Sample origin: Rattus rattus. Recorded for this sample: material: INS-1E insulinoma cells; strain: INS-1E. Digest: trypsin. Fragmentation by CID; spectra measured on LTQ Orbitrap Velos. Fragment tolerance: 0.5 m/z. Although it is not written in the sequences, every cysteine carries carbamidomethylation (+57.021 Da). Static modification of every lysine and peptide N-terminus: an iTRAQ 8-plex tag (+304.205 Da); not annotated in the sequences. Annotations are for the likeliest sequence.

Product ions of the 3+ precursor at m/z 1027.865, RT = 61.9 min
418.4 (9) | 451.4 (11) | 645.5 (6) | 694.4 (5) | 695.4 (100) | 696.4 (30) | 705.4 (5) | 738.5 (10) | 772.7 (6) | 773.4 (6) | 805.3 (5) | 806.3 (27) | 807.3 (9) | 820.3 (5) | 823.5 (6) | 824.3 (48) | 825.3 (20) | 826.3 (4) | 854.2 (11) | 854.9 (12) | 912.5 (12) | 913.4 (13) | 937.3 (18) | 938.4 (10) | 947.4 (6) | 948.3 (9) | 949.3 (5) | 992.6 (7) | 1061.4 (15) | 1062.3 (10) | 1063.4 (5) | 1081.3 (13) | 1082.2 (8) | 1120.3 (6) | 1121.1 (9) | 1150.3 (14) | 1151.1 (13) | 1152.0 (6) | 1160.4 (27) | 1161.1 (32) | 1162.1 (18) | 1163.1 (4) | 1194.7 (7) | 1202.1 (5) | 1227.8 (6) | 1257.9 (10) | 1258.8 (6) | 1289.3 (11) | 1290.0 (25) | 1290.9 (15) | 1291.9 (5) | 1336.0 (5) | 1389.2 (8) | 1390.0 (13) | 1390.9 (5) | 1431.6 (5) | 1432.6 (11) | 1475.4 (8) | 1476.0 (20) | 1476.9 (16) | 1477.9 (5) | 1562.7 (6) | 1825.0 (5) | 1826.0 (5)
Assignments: no assignments
Rank 1: no reliable match